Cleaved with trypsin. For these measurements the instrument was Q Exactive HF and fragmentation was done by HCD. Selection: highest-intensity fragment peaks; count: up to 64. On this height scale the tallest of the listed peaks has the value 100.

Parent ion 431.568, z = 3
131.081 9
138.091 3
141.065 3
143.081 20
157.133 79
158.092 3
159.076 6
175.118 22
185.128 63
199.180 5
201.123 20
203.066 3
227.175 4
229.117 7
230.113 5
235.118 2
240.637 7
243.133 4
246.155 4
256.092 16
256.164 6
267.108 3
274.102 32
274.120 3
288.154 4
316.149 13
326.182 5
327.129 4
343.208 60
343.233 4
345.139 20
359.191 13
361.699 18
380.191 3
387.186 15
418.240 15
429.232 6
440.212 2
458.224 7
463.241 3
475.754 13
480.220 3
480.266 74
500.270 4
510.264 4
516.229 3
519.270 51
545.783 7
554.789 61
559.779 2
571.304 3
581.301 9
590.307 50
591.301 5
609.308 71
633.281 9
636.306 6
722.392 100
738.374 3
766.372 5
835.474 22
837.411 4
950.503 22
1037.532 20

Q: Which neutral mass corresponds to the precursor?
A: That works out to 1291.682 Da: (m/z − 1.00728) × 3.

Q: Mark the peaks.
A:
m/z 175.118: y1
m/z 246.155: y2
m/z 343.208: y3
m/z 480.266: y4
m/z 240.637: y4++
m/z 609.308: y5
m/z 722.392: y6
m/z 361.699: y6++
m/z 835.474: y7
m/z 418.240: y7++
m/z 1037.532: y9
m/z 519.270: y9++
m/z 554.789: y10++
m/z 590.307: y11++
m/z 185.128: b2
m/z 256.164: b3
m/z 458.224: b5
m/z 571.304: b6
m/z 158.092: y1-NH3
m/z 326.182: y3-NH3
m/z 463.241: y4-NH3
m/z 591.301: y5-H2O
m/z 510.264: y9-H2O++
m/z 545.783: y10-H2O++
m/z 581.301: y11-H2O++
m/z 440.212: b5-H2O
m/z 157.133: a2
m/z 131.081: int. AS-CO
m/z 141.065: int. AS-H2O
m/z 143.081: int. AA
m/z 159.076: int. AS
m/z 199.180: int. IL-CO
m/z 201.123: int. DI-CO
m/z 203.066: int. SD
m/z 227.175: int. IL
m/z 229.117: int. DI
m/z 230.113: int. AAS
m/z 235.118: int. HP
m/z 243.133: int. LE
m/z 256.092: int. ASD-H2O
m/z 267.108: int. EH
m/z 274.102: int. ASD
m/z 316.149: int. SDI
m/z 345.139: int. AASD
m/z 380.191: int. LEH
m/z 387.186: int. ASDI
m/z 429.232: int. SDIL

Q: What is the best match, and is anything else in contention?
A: IAASDILEHPAR
Probability correct: 99%

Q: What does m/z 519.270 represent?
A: The peak at m/z 519.270 comes from y9++, that is, the last 9 residues (SDILEHPAR), charge 2+.